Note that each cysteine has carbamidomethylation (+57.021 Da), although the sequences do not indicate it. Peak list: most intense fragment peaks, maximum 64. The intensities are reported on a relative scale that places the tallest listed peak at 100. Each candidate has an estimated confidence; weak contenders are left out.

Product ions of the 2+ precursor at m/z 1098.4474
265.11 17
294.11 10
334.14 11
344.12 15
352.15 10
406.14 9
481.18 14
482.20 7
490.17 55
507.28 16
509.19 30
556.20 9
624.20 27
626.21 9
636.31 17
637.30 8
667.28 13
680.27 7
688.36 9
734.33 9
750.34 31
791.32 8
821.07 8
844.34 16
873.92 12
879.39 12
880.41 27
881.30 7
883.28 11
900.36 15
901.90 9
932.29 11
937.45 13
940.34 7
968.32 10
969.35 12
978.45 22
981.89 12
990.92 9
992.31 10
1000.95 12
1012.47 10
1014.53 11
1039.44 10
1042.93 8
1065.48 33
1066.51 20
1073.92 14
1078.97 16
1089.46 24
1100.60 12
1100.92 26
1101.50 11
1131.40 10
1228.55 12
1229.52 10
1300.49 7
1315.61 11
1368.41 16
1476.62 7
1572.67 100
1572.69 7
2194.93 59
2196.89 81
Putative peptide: N(deam)TYEDPCSYSVENENFAR
Probability: 0.98
Molecular formula: C92H130N24O37S
Theoretical neutral mass: 2194.8749 Da
Precursor error: +2.4 ppm
Share of listed intensity explained: 39%
Cleavages seen: 10 of 17
From protein: Mucin-2 (Muc5b, E9Q5I3)
Protein positions: 606-623
Organism: Mus musculus
Neutral mass: 2194.880 Da
Identified fragments: 507.28 y_4, 636.31 y_5, 750.34 y_6, 879.39 y_7, 978.45 y_8, 1065.48 y_9, 1228.55 y_10, 1315.61 y_11, 1572.67 y_13, 844.34 y_14^2, 509.19 b_4, 624.20 b_5, 881.30 b_7, 968.32 b_8, 1131.40 b_9, 900.36 y_15-NH3^2, 981.89 y_16-NH3^2, 1300.49 b_11-NH3, 352.15 a_3, 1089.46 precursor-H2O^2

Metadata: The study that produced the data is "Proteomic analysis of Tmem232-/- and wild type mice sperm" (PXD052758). Sample from Mus musculus. The sample: material: sperm from caudal epididymis; time: 8 weeks old; multiplexed genotypes: Tmem232 knockout and wild type. The digesting enzyme was trypsin. Measured on timsTOF Pro. Processing: isotope clusters collapsed and converted to charge 1; other peaks left as measured.